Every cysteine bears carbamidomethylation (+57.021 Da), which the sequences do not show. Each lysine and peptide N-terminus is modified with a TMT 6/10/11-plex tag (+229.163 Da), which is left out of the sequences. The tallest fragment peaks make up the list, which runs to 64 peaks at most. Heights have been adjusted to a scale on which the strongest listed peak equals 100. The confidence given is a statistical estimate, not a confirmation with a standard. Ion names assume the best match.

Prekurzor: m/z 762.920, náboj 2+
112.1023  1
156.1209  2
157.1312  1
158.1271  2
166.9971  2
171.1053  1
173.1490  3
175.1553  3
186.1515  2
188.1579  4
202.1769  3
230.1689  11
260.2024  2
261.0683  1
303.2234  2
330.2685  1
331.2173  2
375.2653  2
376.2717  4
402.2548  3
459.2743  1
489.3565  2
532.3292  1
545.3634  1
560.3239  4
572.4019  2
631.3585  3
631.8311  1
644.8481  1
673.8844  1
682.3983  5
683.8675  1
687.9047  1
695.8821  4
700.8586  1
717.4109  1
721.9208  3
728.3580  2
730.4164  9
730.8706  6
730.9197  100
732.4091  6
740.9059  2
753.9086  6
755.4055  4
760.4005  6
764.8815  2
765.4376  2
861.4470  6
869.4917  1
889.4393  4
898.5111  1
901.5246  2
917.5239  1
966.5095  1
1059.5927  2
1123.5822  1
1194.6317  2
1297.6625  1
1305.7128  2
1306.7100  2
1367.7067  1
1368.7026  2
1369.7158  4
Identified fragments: 230.17 tag ion; 303.22 a1; 331.22 b1; 376.27 y1; 402.25 b2; 459.27 b3; 489.36 y2; 532.33 a4; 560.32 b4; 631.36 b5; 730.92 precursor-CH4SO^2; 732.41 a6; 753.91 precursor-H2O^2; 760.40 b6; 765.44 y4; 861.45 a7; 889.44 b7; 1123.58 y8; 1194.63 y9
Sequences that fit:
* TAGTAEEM[+15.9949]LK, probability 99%
Mods: oxidation on M8; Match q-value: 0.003; Observed mass: 1523.825 Da; Cleavage: one end was not made by the enzyme; Stretches of unproven order: none

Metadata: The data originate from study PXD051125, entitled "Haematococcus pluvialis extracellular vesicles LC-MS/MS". The study profiles the proteins of extracellular vesicles isolated from the culture medium of the microalga Haematococcus pluvialis at three growth stages (green vegetative motile, green nonmotile, red nonmotile cyst), grown under high light and sodium acetate stress. Two biological replicates per stage were TMT-labelled, pooled, and fractionated by HPLC before LC-MS/MS. Protease: trypsin.